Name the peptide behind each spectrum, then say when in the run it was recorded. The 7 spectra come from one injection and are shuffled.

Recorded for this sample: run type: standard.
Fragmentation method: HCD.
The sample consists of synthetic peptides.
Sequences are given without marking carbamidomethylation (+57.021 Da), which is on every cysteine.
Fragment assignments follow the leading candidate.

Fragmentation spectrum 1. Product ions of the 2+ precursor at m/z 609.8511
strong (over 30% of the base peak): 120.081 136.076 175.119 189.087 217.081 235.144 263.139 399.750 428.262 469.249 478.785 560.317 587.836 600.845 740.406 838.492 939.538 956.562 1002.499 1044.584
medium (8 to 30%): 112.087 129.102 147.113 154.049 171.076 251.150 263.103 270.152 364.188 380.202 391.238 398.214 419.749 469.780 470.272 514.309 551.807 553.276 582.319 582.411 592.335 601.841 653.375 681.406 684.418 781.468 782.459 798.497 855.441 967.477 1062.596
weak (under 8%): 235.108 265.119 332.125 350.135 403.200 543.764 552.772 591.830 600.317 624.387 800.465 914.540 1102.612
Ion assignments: 175.119: y1 +R, 798.497: y7, 399.750: y7²⁺, 428.262: y8²⁺ +G, 956.562: y9 +T, 478.785: y9²⁺, 560.317: y10²⁺ +Y, 263.139: b2 +VY, 364.188: b3 +T, 1044.584: b10, 514.309: y4-NH3, 684.418: y6-NH3, 781.468: y7-NH3, 391.238: y7-NH3²⁺, 838.492: y8-NH3, 419.749: y8-NH3²⁺, 939.538: y9-NH3, 469.780: y9-H2O²⁺, 470.272: y9-NH3²⁺, 551.807: y10-NH3²⁺, 403.200: b4-H2O, 235.144: a2, 600.845: p-H2O²⁺, 265.119: internal YT, 624.387: internal PGLSLR, 112.087: R-NH3 immonium, 136.076: Y immonium
Candidate: VYTGPGLSLRR
Probability correct: 99%
tR = 29.2 min

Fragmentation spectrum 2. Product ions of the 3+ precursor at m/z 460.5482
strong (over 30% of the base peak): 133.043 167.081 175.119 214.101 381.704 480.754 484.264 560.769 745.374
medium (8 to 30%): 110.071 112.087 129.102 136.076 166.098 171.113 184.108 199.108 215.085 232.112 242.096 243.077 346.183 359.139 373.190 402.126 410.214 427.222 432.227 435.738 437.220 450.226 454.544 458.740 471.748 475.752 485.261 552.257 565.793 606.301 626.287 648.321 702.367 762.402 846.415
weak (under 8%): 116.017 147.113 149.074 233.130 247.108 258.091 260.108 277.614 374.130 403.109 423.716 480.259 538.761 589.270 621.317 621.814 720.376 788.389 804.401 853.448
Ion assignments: 175.119: y1 +R, 346.183: y3 +GN, 762.402: y6 +PYR, 381.704: y6²⁺, 432.227: y7²⁺ +T, 480.754: y8²⁺ +P, 560.769: y9²⁺ +C, 626.287: y10²⁺ +M, 260.108: b2 +QM, 485.261: y4-NH3, 648.321: y5-NH3, 745.374: y6-NH3, 373.190: y6-NH3²⁺, 846.415: y7-NH3, 423.716: y7-NH3²⁺, 471.748: y8-H2O²⁺, 552.257: y9-NH3²⁺, 242.096: b2-H2O, 243.077: b2-NH3, 402.126: b3-H2O, 403.109: b3-NH3, 232.112: a2, 454.544: p-H2O³⁺, 171.113: internal PT-CO, 199.108: internal PT, 258.091: internal CP, 359.139: internal CPT, 112.087: R-NH3 immonium, 133.043: C(cam) immonium, 136.076: Y immonium
Candidate: QMCPTPYRGNR
Probability correct: 99%
tR = 17.1 min

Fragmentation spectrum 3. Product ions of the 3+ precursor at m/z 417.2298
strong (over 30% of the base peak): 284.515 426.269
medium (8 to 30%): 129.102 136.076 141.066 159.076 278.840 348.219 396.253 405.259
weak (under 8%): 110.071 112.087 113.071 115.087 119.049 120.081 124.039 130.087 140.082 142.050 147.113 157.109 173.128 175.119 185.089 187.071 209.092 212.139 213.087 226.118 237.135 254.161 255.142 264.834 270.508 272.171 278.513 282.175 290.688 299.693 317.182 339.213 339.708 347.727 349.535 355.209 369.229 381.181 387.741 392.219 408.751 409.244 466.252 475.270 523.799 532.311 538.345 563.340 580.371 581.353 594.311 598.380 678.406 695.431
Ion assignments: 175.119: y1 +R, 272.171: y2 +P, 598.380: y5 +GLR, 299.693: y5²⁺, 426.269: y7²⁺ +PR, 532.311: y9²⁺ +PD, 355.209: y9³⁺, 187.071: b2 +GE, 157.109: y1-H2O, 254.161: y2-H2O, 255.142: y2-NH3, 581.353: y5-NH3, 369.229: y6-NH3²⁺, 475.270: y8-NH3²⁺, 523.799: y9-NH3²⁺, 159.076: a2, 580.371: internal PRGLR, 112.087: R-NH3 immonium
Candidate: GEPDPRGLRPR
Probability correct: 95%
tR = 18.8 min

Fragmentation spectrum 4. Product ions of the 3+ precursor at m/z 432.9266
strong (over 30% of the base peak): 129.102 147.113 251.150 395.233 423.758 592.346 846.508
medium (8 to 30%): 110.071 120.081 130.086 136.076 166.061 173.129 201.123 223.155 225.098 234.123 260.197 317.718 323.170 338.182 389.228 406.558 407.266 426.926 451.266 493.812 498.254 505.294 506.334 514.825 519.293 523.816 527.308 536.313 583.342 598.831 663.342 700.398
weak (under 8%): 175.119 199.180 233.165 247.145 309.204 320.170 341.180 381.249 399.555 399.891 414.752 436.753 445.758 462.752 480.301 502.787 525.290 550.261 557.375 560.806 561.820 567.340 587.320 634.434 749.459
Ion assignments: 147.113: y1 +K, 260.197: y2 +I, 407.266: y3 +F, 506.334: y4 +V, 634.434: y5 +K, 317.718: y5²⁺, 749.459: y6 +D, 846.508: y7 +P, 423.758: y7²⁺, 480.301: y8²⁺ +L, 523.816: y9²⁺ +S, 592.346: y10²⁺ +H, 395.233: y10³⁺, 251.150: b2 +IH, 338.182: b3 +S, 451.266: b4 +L, 663.342: b6 +PD, 445.758: b8²⁺ +KV, 519.293: b9²⁺ +F, 129.102: y1-H2O, 130.086: y1-NH3, 309.204: y5-NH3²⁺, 414.752: y7-H2O²⁺, 583.342: y10-H2O²⁺, 320.170: b3-H2O, 323.170: b6-H2O²⁺, 436.753: b8-H2O²⁺, 223.155: a2, 426.926: p-H2O³⁺, 173.129: internal SL-CO, 201.123: internal SL, 225.098: internal HS, 247.145: internal VF, 341.180: internal PDK, 587.320: internal PDKVF, 700.398: internal PDKVFI, 110.071: H immonium, 120.081: F immonium
Candidate: IHSLPDKVFIK
Probability correct: 99%
tR = 30.6 min

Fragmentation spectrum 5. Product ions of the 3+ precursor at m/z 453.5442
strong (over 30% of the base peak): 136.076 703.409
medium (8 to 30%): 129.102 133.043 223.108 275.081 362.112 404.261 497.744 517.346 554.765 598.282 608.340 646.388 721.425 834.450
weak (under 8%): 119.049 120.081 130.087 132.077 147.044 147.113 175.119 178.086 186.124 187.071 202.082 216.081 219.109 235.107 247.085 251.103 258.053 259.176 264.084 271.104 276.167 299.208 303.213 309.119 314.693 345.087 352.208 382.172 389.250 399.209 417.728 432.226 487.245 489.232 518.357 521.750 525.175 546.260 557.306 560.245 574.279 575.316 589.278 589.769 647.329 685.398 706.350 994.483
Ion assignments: 147.113: y1 +K, 303.213: y2 +R, 404.261: y3 +T, 517.346: y4 +I, 259.176: y4²⁺, 646.388: y5 +E, 703.409: y6 +G, 352.208: y6²⁺, 834.450: y7 +M, 417.728: y7²⁺, 994.483: y8 +C, 497.744: y8²⁺, 554.765: y9²⁺ +N, 598.282: y10²⁺ +S, 251.103: b2 +YS, 525.175: b4 +NC, 129.102: y1-H2O, 130.087: y1-NH3, 314.693: y5-H2O²⁺, 685.398: y6-H2O, 489.232: y8-NH3²⁺, 589.278: y10-H2O²⁺, 589.769: y10-NH3²⁺, 223.108: a2, 187.071: internal GE, 202.082: internal SN, 247.085: internal NC-CO, 275.081: internal NC, 362.112: internal SNC, 133.043: C(cam) immonium, 136.076: Y immonium
Candidate: YSNCMGEITRK
Probability correct: 99%
tR = 21.3 min

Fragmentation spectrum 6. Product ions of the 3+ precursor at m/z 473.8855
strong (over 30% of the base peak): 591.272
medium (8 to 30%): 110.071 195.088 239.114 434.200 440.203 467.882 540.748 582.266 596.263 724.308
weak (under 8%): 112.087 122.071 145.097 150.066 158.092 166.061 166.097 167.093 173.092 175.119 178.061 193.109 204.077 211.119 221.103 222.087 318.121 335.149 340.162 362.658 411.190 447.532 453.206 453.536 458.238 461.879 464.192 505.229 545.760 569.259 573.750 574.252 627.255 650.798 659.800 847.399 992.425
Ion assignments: 175.119: y1 +R, 335.149: y2 +C, 464.192: y3 +E, 627.255: y4 +Y, 724.308: y5 +P, 362.658: y5²⁺, 505.229: y7²⁺ +ER, 540.748: y8²⁺ +A, 591.272: y9²⁺ +T, 659.800: y10²⁺ +H, 440.203: y10³⁺, 239.114: b2 +TH, 340.162: b3 +T, 158.092: y1-NH3, 318.121: y2-NH3, 992.425: y7-NH3, 582.266: y9-H2O²⁺, 650.798: y10-H2O²⁺, 221.103: b2-H2O, 211.119: a2, 467.882: p-H2O³⁺, 145.097: internal TA-CO, 173.092: internal TA, 458.238: internal TAER, 110.071: H immonium, 112.087: R-NH3 immonium
Candidate: THTAERPYECR
Probability correct: 99%
tR = 11.8 min

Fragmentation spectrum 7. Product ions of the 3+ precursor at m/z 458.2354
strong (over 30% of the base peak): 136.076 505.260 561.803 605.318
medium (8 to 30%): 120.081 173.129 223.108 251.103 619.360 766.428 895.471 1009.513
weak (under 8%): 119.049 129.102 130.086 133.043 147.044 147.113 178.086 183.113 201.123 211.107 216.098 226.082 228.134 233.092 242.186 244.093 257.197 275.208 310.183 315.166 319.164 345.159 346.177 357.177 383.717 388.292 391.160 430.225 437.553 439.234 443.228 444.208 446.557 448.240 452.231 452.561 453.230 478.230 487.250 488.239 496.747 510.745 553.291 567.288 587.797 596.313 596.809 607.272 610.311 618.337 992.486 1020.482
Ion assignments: 147.113: y1 +K, 275.208: y2 +K, 388.292: y3 +L, 619.360: y5 +CA, 310.183: y5²⁺, 766.428: y6 +F, 383.717: y6²⁺, 895.471: y7 +E, 448.240: y7²⁺, 1009.513: y8 +N, 505.260: y8²⁺, 561.803: y9²⁺ +L, 605.318: y10²⁺ +S, 251.103: b2 +YS, 478.230: b4 +LN, 607.272: b5 +E, 129.102: y1-H2O, 130.086: y1-NH3, 257.197: y2-H2O, 439.234: y7-H2O²⁺, 992.486: y8-NH3, 496.747: y8-NH3²⁺, 553.291: y9-NH3²⁺, 596.313: y10-H2O²⁺, 596.809: y10-NH3²⁺, 233.092: b2-H2O, 346.177: b3-H2O, 223.108: a2, 452.231: p-H2O³⁺, 452.561: p-NH3³⁺, 173.129: internal SL-CO, 183.113: internal SL-H2O, 201.123: internal SL, 216.098: internal NE-CO, 226.082: internal NE-H2O, 228.134: internal LN, 242.186: internal LK, 244.093: internal NE, 315.166: internal SLN, 345.159: internal CAL, 357.177: internal LNE, 391.160: internal NEF, 444.208: internal SLNE, 120.081: F immonium, 133.043: C(cam) immonium, 136.076: Y immonium
Candidate: YSLNEFCALKK
Probability correct: 99%
tR = 34.9 min